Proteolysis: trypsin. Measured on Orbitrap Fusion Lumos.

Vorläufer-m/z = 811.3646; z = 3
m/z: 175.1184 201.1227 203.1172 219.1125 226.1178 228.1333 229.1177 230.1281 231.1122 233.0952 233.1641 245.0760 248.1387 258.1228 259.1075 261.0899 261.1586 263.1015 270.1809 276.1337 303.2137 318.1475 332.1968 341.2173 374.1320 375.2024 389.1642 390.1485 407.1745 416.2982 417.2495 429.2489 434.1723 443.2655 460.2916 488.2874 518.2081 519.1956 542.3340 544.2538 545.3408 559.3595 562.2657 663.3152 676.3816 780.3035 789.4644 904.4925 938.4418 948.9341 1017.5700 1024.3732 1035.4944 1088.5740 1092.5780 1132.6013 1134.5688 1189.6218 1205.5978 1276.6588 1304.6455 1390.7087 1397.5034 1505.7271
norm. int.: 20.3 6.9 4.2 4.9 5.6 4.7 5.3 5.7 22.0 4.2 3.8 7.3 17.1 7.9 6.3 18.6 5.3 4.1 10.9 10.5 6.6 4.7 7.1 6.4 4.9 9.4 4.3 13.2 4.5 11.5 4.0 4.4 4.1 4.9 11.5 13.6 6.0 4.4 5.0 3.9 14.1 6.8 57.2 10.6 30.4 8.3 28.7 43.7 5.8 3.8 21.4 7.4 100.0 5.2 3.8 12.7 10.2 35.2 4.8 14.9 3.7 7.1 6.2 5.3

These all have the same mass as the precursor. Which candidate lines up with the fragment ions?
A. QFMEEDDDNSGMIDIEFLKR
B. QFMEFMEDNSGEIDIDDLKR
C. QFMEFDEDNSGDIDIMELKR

C. The b and y ion matches total 6 for A, 6 for B and 16 for C.

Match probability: 0.99
Peak assignments: 175.12 (y1), 303.21 (y2), 416.30 (y3), 545.34 (y4), 676.38 (y5), 789.46 (y6), 904.49 (y7), 1017.57 (y8), 1132.60 (y9), 1189.62 (y10), 1276.66 (y11), 1390.71 (y12), 1505.73 (y13), 948.93 (y16++), 276.13 (b2), 407.17 (b3), 258.12 (b2-H2O), 259.11 (b2-NH3), 389.16 (b3-H2O), 390.15 (b3-NH3), 518.21 (b4-H2O), 519.20 (b4-NH3), 780.30 (b6-H2O), 1024.37 (b8-H2O), 1397.50 (b12-H2O), 248.14 (a2), 201.12 (DI-CO internal), 229.12 (DI internal), 233.10 (ME-CO internal), 245.08 (DE internal), 261.09 (ME internal), 263.10 (FD internal), 374.13 (DNSG internal)